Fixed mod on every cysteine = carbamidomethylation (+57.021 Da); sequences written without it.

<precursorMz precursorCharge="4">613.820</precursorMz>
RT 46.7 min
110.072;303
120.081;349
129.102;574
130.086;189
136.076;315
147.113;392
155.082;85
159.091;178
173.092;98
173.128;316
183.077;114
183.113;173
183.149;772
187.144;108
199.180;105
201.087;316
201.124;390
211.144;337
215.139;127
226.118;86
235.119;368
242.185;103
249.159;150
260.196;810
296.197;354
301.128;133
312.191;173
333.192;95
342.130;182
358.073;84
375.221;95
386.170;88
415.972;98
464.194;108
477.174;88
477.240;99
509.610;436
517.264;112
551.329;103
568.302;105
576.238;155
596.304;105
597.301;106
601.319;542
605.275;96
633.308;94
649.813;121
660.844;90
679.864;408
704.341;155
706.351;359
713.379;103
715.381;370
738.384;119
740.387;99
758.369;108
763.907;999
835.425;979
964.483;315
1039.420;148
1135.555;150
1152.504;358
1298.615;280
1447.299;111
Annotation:
835.425	y7
260.196	y2
183.149	int IP-CO
129.102	y1-H2O
601.319	y5
147.113	y1
201.124	b2
235.119	int HP
706.351	y11^2
296.197	b3-H2O
211.144	int IP
173.128	a2
964.483	y16^2
136.076	immonium Y
110.072	immonium H
1298.615	y10
130.086	y1-NH3
342.130	int PED
183.113	b2-H2O
312.191	int PIT
576.238	int PHPED
1135.555	y9
301.128	int YH
215.139	int IT
649.813	y10^2
738.384	y6
187.144	int IT-CO
464.194	int YYH
242.185	y2-H2O
375.221	y3
Potential peptides:
1. LSIPITSNTLIYYHPHPEDIK via the M+1 peak, 45%
2. LSIPITSN(deam)TLIYYHPHPEDIK, 40%
A deamidated peptide is hard to tell from a heavier isotope of the unmodified one.
Source protein: Caspase recruitment domain-containing protein 8 (CARD8, Q9Y2G2)
Protein positions: 311-331
Precursor neutral mass: 2451.251 Da (M+1 peak)

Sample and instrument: The sample was sourced from Homo sapiens. The sample was digested using trypsin. Precursor fragmentation: HCD.